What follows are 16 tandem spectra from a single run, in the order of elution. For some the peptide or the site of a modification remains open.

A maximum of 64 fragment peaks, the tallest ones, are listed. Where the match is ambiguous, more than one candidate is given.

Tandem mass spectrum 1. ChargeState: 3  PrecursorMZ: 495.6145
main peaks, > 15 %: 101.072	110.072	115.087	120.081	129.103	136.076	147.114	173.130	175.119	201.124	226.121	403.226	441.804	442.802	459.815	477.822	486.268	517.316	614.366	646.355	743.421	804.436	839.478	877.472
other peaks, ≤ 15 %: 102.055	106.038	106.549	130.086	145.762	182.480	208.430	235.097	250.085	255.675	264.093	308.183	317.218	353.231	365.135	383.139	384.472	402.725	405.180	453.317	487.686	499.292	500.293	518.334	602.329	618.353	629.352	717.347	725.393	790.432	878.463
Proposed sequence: KLQEFPQPVRDK [secure, 99%]
Theoretical neutral mass: 1483.8147 Da; Precursor mass error: +4.7 ppm
Marked peaks: 101.072 immonium Q | 102.055 immonium E | 120.081 immonium F | 129.103 y1-H2O | 130.086 y1-NH3 | 147.114 y1 | 353.231 internal PVR | 405.180 internal QEF | 499.292 b4 | 500.293 y4-NH3 | 517.316 y4 | 614.366 y5 | 646.355 b5 | 725.393 b6-H2O | 743.421 b6 | 839.478 y7

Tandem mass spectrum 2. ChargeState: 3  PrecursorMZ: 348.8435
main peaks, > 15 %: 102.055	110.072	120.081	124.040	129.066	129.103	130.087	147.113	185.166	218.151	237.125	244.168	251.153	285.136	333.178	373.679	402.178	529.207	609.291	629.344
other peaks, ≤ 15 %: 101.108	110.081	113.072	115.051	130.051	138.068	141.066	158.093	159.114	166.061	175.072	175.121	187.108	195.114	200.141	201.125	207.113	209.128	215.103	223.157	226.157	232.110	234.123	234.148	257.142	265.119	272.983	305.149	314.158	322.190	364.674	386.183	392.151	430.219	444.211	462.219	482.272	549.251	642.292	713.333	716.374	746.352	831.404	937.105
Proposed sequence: NALHFEDAK [secure, 99%]
Theoretical neutral mass: 1043.5036 Da; Precursor mass error: +4.8 ppm
Marked peaks: 101.108 immonium K | 102.055 immonium E | 110.072 immonium H | 120.081 immonium F | 129.103 y1-H2O | 130.087 y1-NH3 | 147.113 y1 | 158.093 a2 | 200.141 y2-H2O | 201.125 y2-NH3 | 218.151 y2 | 223.157 internal LH-CO | 251.153 internal LH | 257.142 internal HF-CO | 285.136 internal HF | 305.149 y5^2 | 322.190 internal ALH | 333.178 y3 | 364.674 y6-H2O^2 | 373.679 y6^2 | 430.219 y7^2 | 444.211 y4-H2O | 462.219 y4 | 529.207 internal HFED | 609.291 y5 | 746.352 y6

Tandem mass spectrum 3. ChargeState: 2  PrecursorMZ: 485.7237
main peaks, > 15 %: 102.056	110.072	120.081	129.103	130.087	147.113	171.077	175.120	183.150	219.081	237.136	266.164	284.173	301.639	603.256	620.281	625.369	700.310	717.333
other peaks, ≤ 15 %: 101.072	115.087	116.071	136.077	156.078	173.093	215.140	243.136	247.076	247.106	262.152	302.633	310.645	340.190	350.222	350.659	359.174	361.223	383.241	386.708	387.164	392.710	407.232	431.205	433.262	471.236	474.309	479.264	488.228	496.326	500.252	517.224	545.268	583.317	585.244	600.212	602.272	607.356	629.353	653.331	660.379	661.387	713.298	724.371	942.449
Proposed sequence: DMAVM(ox)PYK [probable, 90%]
Theoretical neutral mass: 969.4300 Da; Precursor mass error: +3.0 ppm
Marked peaks: 129.103 y1-H2O | 130.087 y1-NH3 | 136.077 immonium Y | 147.113 y1 | 219.081 a2 | 247.076 b2 | 407.232 y3 | 653.331 y5 | 660.379 y6-CH4SO | 724.371 y6
Likely also present: QYRGDPIEIVHK [z=3] - 284.173 y2 | 383.241 y3 | 496.326 y4 | 620.281 b5 | 625.369 y5 | 717.333 b6

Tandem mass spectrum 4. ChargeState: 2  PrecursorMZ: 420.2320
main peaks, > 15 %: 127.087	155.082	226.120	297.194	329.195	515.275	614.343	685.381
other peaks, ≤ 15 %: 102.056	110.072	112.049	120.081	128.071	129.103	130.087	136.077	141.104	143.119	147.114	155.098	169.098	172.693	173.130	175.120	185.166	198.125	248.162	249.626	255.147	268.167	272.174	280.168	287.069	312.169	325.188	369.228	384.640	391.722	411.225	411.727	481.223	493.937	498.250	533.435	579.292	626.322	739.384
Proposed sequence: GPAVWGPR [secure, 99%]
Theoretical neutral mass: 838.4450 Da; Precursor mass error: +5.3 ppm
Marked peaks: 127.087 a2 | 141.104 internal PA-CO | 155.082 b2 | 169.098 internal PA | 175.120 y1 | 198.125 a3 | 226.120 b3 | 249.626 y4-NH3^2 | 255.147 y2-NH3 | 268.167 internal PAV | 272.174 y2 | 297.194 a4 | 312.169 y3-NH3 | 325.188 b4 | 329.195 y3 | 391.722 y7^2 | 411.225 precursor-H2O^2 | 498.250 y4-NH3 | 515.275 y4 | 614.343 y5 | 685.381 y6

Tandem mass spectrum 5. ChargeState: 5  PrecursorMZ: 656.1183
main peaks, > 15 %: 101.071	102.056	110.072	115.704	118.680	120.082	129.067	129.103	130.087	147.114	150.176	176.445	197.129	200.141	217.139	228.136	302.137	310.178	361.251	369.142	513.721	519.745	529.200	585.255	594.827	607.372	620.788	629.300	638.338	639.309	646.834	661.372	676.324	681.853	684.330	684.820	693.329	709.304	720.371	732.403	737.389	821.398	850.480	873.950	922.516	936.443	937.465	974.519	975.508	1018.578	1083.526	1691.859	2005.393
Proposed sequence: QLQAQHHPDMAQQGSEQSSTLNQAYHTLK [probable, 90%]
Theoretical neutral mass: 3275.5378 Da; Precursor mass error: +5.3 ppm
Marked peaks: 101.071 a1 | 102.056 immonium E | 110.072 immonium H | 129.103 y1-H2O | 130.087 y1-NH3 | 147.114 y1 | 200.141 internal LN-CO | 228.136 internal LN | 361.251 y3 | 519.745 b9-NH3^2 | 585.255 b10-NH3^2 | 594.827 y10^2 | 620.788 b11-NH3^2 | 629.300 b11^2 | 638.338 y11^2 | 661.372 y5 | 681.853 y12^2 | 684.330 b12-H2O^2 | 684.820 b12-NH3^2 | 693.329 b12^2 | 732.403 y6 | 737.389 y13-NH3^2 | 937.465 y17-H2O^2 | 974.519 y8

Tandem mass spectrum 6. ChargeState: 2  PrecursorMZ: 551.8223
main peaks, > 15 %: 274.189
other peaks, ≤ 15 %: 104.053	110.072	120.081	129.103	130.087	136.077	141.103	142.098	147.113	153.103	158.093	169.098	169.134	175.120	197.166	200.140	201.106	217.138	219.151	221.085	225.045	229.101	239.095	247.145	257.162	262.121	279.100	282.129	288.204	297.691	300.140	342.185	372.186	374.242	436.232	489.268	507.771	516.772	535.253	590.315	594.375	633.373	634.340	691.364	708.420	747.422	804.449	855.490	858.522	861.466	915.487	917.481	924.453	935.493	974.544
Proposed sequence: KINIMTNLR [probable, 90%]
Theoretical neutral mass: 1101.6328 Da; Precursor mass error: -2.5 ppm
Marked peaks: 104.053 immonium M | 158.093 y1-NH3 | 175.120 y1 | 288.204 y2 | 634.340 y5 | 747.422 y6 | 861.466 y7 | 974.544 y8
Likely also present: APMLTTDNLK [z=2] - 147.113 y1 | 169.098 b2 | 300.140 b3 | 374.242 y3 | 489.268 y4 | 590.315 y5 | 691.364 y6 | 804.449 y7 | 935.493 y8

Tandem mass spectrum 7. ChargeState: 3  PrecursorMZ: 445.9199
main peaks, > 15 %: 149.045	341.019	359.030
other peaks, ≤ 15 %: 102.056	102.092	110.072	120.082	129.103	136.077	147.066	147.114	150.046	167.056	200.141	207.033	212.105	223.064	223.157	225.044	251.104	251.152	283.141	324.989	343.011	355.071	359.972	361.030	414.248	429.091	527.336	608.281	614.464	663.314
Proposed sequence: RGISLTEFEKR [uncertain, 60%]
Marked peaks: 102.056 immonium E | 120.082 immonium F | 414.248 b4 | 527.336 b5

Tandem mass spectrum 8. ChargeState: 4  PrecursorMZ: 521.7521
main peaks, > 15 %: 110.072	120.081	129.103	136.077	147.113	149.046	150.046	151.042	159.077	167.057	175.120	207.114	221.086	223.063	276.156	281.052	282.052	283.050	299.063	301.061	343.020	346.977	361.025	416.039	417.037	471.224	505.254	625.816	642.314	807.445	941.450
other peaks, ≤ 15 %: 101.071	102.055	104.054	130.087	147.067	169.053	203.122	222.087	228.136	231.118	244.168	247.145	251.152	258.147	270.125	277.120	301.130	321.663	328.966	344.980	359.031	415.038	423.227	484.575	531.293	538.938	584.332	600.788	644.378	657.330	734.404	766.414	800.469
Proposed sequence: NNEIYHISATPAMHWSGR [probable, 90%]
Theoretical neutral mass: 2082.9694 Da; Precursor mass error: +4.7 ppm
Marked peaks: 102.055 immonium E | 104.054 immonium M | 110.072 immonium H | 136.077 immonium Y | 175.120 y1 | 321.663 y5^2 | 471.224 b4 | 505.254 y4 | 600.788 y11^2 | 642.314 y5 | 657.330 y12^2 | 941.450 y8

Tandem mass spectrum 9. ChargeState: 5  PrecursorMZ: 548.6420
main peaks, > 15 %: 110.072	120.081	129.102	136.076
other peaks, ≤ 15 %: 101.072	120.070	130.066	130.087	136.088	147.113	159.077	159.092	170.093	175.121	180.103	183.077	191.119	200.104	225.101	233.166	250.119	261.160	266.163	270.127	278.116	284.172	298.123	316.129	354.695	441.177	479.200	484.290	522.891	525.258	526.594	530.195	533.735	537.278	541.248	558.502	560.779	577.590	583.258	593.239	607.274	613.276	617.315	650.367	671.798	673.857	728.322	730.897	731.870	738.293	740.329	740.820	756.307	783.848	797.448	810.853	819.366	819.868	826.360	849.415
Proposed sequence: EWYNYFAQASHTDDSTDSHTVHK [secure, 99%]
Theoretical neutral mass: 2738.1633 Da; Precursor mass error: +3.7 ppm
Marked peaks: 101.072 immonium Q | 110.072 immonium H | 120.081 immonium F | 129.102 y1-H2O | 130.087 y1-NH3 | 136.076 immonium Y | 147.113 y1 | 159.077 internal AS | 159.092 immonium W | 200.104 internal AQ | 225.101 internal SH | 250.119 internal YN-CO | 266.163 y2-H2O | 278.116 internal YN | 284.172 y2 | 298.123 b2-H2O | 316.129 b2 | 354.695 y6^2 | 441.177 internal YNY | 479.200 b3 | 484.290 y4 | 593.239 b4 | 671.798 y12^2 | 738.293 b5-H2O | 740.329 y13^2 | 740.820 b12-H2O^2 | 756.307 b5 | 783.848 y14^2 | 810.853 y15-NH3^2 | 819.366 y15^2 | 819.868 y15^2+i

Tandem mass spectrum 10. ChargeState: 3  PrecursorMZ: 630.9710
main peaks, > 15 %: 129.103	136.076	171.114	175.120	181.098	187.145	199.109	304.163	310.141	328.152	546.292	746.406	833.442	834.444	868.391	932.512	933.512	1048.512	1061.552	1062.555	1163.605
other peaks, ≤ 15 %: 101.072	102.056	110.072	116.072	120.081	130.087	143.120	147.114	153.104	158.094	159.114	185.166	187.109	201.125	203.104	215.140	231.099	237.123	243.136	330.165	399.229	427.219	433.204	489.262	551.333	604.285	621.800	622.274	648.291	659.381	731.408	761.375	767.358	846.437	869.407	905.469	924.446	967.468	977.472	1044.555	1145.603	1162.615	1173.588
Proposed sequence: KTTDSDLYVTYDQWR [secure, 99%]
Theoretical neutral mass: 1889.8796 Da; Precursor mass error: +6.1 ppm
Marked peaks: 101.072 immonium Q | 136.076 immonium Y | 158.094 y1-NH3 | 175.120 y1 | 489.262 y3 | 604.285 y4 | 648.291 b6 | 761.375 b7 | 767.358 y5 | 868.391 y6 | 924.446 b8 | 967.468 y7

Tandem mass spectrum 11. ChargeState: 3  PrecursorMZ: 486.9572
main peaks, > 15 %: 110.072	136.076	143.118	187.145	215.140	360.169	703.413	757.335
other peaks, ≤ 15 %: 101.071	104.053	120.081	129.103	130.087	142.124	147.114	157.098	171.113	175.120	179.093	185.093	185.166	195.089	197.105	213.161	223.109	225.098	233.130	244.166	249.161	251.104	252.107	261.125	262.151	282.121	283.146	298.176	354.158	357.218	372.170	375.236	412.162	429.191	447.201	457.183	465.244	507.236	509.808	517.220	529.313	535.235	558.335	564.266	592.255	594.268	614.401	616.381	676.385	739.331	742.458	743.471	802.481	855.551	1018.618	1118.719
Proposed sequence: VIMPYLQLTKPR [probable, 90%]
Theoretical neutral mass: 1457.8428 Da; Precursor mass error: +4.7 ppm
Marked peaks: 101.071 immonium Q | 104.053 immonium M | 136.076 immonium Y | 175.120 y1 | 185.166 a2 | 213.161 b2 | 509.808 y8^2 | 558.335 y9^2 | 614.401 y5 | 742.458 y6 | 855.551 y7 | 1018.618 y8

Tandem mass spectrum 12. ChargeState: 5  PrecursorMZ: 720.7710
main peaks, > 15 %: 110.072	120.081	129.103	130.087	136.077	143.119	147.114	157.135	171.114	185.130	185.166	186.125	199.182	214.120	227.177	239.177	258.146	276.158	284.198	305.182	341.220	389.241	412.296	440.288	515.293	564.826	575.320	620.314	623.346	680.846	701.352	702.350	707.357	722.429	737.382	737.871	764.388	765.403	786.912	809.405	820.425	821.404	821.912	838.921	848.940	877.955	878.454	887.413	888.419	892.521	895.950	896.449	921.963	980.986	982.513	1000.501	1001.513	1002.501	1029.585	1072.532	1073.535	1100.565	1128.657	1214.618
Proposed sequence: VALVGDAAHTTHPLAGQGLNM(ox)GQTDVHGLVYALEK [probable, 90%]
Theoretical neutral mass: 3598.8202 Da; Precursor mass error: -0.4 ppm
Marked peaks: 110.072 immonium H | 129.103 y1-H2O | 130.087 y1-NH3 | 136.077 immonium Y | 143.119 a2 | 147.114 y1 | 157.135 internal AL-CO | 171.114 b2 | 185.130 internal AL | 258.146 y2-H2O | 276.158 y2 | 284.198 b3 | 341.220 internal ALVG | 389.241 y3 | 412.296 a5 | 440.288 b5 | 515.293 y9^2 | 564.826 y10^2 | 623.346 y5 | 765.403 y14^2 | 820.425 b17^2 | 838.921 y15^2 | 848.940 b18^2 | 892.521 y8 | 895.950 y16^2 | 896.449 y16^2+i | 980.986 y18^2 | 1029.585 y9 | 1073.535 y20^2 | 1128.657 y10

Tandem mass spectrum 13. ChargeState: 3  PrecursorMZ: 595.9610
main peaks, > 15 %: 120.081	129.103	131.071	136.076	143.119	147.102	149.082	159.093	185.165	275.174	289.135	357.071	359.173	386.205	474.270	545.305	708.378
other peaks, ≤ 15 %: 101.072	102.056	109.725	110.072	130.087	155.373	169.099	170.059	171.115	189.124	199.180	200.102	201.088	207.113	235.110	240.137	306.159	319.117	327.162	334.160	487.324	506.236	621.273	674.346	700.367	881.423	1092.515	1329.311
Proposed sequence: WFSEAPFNVYAAQQK [probable, 90%]
Theoretical neutral mass: 1784.8522 Da; Precursor mass error: +5.0 ppm
Marked peaks: 101.072 immonium Q | 102.056 immonium E | 120.081 immonium F | 129.103 y1-H2O | 130.087 y1-NH3 | 136.076 immonium Y | 159.093 immonium W | 169.099 internal AP | 201.088 internal EA | 207.113 internal FS-CO | 235.110 internal FS | 275.174 y2 | 306.159 a2 | 334.160 b2 | 359.173 internal PFN | 386.205 y3-NH3 | 474.270 y4 | 545.305 y5 | 621.273 b5 | 674.346 y12-H2O^2 | 708.378 y6

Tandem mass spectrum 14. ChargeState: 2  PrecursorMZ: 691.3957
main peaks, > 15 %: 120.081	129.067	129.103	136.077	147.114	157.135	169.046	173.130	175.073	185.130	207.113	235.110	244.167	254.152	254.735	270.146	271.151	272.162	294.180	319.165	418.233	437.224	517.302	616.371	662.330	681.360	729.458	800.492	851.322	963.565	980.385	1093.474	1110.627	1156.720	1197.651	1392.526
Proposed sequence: IASFYALVVVGDK [secure, 99%]
Theoretical neutral mass: 1380.7653 Da; Precursor mass error: +8.3 ppm
Marked peaks: 120.081 immonium F | 129.103 y1-H2O | 136.077 immonium Y | 147.114 y1 | 157.135 a2 | 185.130 b2 | 207.113 internal SF-CO | 235.110 internal SF | 244.167 a3 | 254.152 b3-H2O | 272.162 b3 | 319.165 y3 | 418.233 y4 | 517.302 y5 | 616.371 y6 | 729.458 y7 | 800.492 y8 | 963.565 y9 | 1110.627 y10 | 1197.651 y11

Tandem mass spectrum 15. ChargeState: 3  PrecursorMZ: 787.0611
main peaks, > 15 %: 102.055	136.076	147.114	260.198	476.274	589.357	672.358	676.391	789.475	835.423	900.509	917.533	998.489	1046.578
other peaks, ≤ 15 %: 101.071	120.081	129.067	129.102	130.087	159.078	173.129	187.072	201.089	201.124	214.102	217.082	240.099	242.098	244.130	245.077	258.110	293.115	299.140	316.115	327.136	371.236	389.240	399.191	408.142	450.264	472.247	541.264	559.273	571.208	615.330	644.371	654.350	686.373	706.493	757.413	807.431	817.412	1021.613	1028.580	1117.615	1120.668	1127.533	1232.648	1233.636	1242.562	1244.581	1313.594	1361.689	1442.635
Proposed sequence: KDDLSIYYEDAEQLSLSELK [secure, 99%]
Theoretical neutral mass: 2358.1479 Da; Precursor mass error: +5.8 ppm
Marked peaks: 101.071 immonium Q | 102.055 immonium E | 129.102 y1-H2O | 130.087 y1-NH3 | 136.076 immonium Y | 147.114 y1 | 159.078 internal DA-CO | 173.129 internal LS-CO | 187.072 internal DA | 201.089 internal AE | 201.124 internal LS | 217.082 internal SE | 240.099 internal EQ-H2O | 244.130 b2 | 245.077 internal ED | 258.110 internal EQ | 260.198 y2 | 293.115 internal YE | 299.140 internal YY-CO | 316.115 internal EDA | 327.136 internal YY | 389.240 y3 | 408.142 internal YED | 450.264 y8-H2O^2 | 472.247 b4 | 476.274 y4 | 541.264 b5-H2O | 559.273 b5 | 571.208 internal YYED | 589.357 y5 | 654.350 b6-H2O | 672.358 b6 | 676.391 y6 | 789.475 y7 | 807.431 a7 | 817.412 b7-H2O | 835.423 b7 | 900.509 y8-NH3 | 917.533 y8 | 998.489 b8 | 1046.578 y9 | 1117.615 y10 | 1127.533 b9 | 1232.648 y11 | 1242.562 b10 | 1313.594 b11 | 1361.689 y12 | 1442.635 b12

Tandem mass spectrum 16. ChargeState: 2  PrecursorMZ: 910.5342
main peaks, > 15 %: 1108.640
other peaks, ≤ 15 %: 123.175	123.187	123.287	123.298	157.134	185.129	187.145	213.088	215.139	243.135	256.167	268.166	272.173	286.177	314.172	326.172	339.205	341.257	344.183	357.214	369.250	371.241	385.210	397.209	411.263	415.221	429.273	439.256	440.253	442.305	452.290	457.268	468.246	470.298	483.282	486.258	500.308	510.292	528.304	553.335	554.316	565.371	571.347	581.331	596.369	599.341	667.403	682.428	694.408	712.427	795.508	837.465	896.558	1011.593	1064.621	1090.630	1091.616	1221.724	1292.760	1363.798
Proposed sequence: LETLAAIPDTLPTLVPR [secure, 99%]
Theoretical neutral mass: 1819.0455 Da; Precursor mass error: +4.6 ppm
Marked peaks: 157.134 internal LA-CO | 185.129 internal LA | 213.088 internal PD | 215.139 a2 | 243.135 b2 | 256.167 internal LAA | 268.166 internal TLA-H2O | 272.173 y2 | 286.177 internal TLA | 326.172 b3-H2O | 344.183 b3 | 357.214 internal TLAA | 369.250 internal LAAI | 371.241 y3 | 397.209 internal AIPD | 411.263 internal PTLV | 415.221 internal ETLA | 429.273 a4 | 439.256 b4-H2O | 457.268 b4 | 500.308 a5 | 510.292 b5-H2O | 528.304 b5 | 571.347 a6 | 581.331 b6-H2O | 599.341 b6 | 682.428 y6 | 712.427 b7 | 795.508 y7 | 896.558 y8 | 1011.593 y9 | 1090.630 y10-H2O | 1091.616 y10-NH3 | 1108.640 y10 | 1221.724 y11 | 1292.760 y12 | 1363.798 y13

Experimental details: Species sampled: Saccharomyces cerevisiae. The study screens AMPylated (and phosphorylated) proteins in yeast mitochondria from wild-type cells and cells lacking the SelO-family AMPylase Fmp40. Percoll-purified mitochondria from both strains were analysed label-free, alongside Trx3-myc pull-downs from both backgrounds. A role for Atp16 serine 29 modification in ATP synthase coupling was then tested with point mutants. Conditions of this sample: material: mitochondria; genotype: wild type; method: Orbitrap Exploris 480, DDA positive mode. Digest: trypsin. Fragmentation was carried out by HCD.